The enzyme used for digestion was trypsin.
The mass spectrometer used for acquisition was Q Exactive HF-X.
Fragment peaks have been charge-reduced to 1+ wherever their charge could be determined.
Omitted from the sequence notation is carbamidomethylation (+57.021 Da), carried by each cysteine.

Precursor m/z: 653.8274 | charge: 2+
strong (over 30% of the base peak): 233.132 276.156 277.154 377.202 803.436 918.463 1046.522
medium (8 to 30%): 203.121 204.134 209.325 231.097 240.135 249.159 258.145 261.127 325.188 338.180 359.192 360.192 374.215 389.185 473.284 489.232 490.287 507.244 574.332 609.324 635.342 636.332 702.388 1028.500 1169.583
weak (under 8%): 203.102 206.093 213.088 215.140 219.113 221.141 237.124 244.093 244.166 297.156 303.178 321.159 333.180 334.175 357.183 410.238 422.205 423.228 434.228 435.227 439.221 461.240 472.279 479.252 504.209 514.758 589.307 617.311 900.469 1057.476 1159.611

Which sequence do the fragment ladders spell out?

Charge 2+ and m/z 653.8274 put the neutral mass of the precursor at 1305.640 Da.

The y series is read from the C-terminus and starts from water plus a proton (19.018):
y2 303.178: +284.160 = a gap consistent with Q + R
y3 374.215: +71.037 = A
y4 473.284: +99.069 = V
y5 574.332: +101.048 = T
y6 702.388: +128.056 = Q
y7 803.436: +101.048 = T
y8 918.463: +115.027 = D
y9 1046.522: +128.059 = Q
y10 1159.611: +113.089 = L/I
From: last y ion; to: whole peptide (MH+); difference: 147.04 = M(+15.99)

Reading the b ions from the N-terminus, with a proton (1.007) as the start:
b2 261.127: +260.120 = a gap consistent with L/I + M(+15.99), or P + Y
b3 389.185: +128.058 = Q
b4 504.209: +115.024 = D

Putting the steps together: M(ox)LQDTQTVA<284.160>. This is not a full sequence. Any L could be I.

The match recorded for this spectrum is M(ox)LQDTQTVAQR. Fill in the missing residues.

284.160 = QR (calculated 284.160)
The whole peptide comes to 1305.635 Da, against 1305.640 measured.

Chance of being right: 0.99
Peak assignments:
mz,ion
303.18,y2
374.22,y3
473.28,y4
574.33,y5
702.39,y6
803.44,y7
918.46,y8
1046.52,y9
1159.61,y10
261.13,b2
389.19,b3
504.21,b4
514.76,y9-H2O(2+)
325.19,b3-CH4SO
233.13,a2